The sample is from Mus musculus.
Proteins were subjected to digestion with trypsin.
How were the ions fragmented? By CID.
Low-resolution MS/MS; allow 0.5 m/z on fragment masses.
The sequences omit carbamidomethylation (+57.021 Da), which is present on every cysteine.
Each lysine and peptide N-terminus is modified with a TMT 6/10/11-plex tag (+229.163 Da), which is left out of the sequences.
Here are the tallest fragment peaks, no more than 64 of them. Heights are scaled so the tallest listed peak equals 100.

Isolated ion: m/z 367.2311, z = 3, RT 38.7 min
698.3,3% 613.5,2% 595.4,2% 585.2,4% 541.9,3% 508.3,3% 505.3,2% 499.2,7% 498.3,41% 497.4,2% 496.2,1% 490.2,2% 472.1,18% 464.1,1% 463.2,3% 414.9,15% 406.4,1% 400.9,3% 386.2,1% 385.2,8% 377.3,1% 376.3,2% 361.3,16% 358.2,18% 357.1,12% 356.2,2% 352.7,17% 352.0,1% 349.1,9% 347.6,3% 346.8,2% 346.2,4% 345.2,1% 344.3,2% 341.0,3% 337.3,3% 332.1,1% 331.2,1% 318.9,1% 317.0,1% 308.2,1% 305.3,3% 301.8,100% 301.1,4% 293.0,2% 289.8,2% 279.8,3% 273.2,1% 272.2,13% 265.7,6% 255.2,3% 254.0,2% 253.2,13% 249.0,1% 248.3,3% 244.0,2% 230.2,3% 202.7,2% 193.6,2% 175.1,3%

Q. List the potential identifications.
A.
#1 RTDLLPR (high, 99%)

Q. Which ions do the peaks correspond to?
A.
y1 175.1
y2 272.2
y3 385.2
y4 498.3
y5 613.5
b3^2+ 301.8
b5^2+ 414.9
prec-H2O^3+ 361.3
y4 M+1 499.2